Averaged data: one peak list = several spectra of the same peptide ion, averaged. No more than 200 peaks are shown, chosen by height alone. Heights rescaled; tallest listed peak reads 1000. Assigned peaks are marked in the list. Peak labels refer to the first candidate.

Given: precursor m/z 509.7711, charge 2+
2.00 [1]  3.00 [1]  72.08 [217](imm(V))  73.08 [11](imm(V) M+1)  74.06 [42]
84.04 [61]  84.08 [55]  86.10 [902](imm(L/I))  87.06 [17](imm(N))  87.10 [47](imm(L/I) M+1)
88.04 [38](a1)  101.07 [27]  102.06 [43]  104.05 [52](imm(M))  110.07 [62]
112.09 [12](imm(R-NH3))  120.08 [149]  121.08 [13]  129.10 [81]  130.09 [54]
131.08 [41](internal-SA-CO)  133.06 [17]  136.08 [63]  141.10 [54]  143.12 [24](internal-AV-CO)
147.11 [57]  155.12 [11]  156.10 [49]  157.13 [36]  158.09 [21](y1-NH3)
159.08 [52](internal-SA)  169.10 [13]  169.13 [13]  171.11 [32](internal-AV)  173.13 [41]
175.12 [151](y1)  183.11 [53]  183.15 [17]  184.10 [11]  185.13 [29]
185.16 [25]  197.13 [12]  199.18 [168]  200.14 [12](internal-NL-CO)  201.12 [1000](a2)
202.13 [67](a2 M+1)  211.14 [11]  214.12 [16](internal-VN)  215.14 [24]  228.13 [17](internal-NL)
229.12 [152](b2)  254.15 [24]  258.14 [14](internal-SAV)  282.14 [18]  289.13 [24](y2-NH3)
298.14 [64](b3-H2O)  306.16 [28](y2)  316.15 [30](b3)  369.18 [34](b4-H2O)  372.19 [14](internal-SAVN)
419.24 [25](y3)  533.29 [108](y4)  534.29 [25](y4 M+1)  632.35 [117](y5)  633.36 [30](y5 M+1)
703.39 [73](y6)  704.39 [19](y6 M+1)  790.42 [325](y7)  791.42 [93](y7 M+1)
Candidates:
#1 DISAVNLMR (prob. 99%)
PTMs: none
Molecular formula: C42H75N13O14S
Calculated monoisotopic mass: 1017.5277 Da
Cleavages seen: 7 of 8
Order not fixed by the main ion series: D1-I2

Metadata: Biological source: Escherichia coli. Fragmentation technique: HCD.